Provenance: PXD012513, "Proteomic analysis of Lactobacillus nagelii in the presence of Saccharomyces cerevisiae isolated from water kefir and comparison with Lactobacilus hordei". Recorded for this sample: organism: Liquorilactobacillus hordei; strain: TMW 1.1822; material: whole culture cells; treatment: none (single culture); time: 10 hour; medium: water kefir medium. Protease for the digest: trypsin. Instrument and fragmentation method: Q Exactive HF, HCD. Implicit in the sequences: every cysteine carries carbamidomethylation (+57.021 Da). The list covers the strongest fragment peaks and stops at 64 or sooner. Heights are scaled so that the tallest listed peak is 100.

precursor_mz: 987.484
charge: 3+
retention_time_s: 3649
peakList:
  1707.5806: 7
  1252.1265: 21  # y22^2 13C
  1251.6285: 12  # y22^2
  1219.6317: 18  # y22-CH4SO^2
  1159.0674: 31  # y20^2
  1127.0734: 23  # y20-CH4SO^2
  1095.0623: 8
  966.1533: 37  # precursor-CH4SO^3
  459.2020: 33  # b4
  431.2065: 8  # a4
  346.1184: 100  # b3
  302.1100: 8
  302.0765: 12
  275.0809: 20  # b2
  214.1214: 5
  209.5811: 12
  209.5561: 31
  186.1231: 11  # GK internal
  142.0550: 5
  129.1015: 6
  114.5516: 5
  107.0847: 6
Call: CNAIGKPVITATQM(ox)LDSM(ox)QENPRPTR (0.60); else another sequence or form (0.40)
Observed mass: 2959.430 Da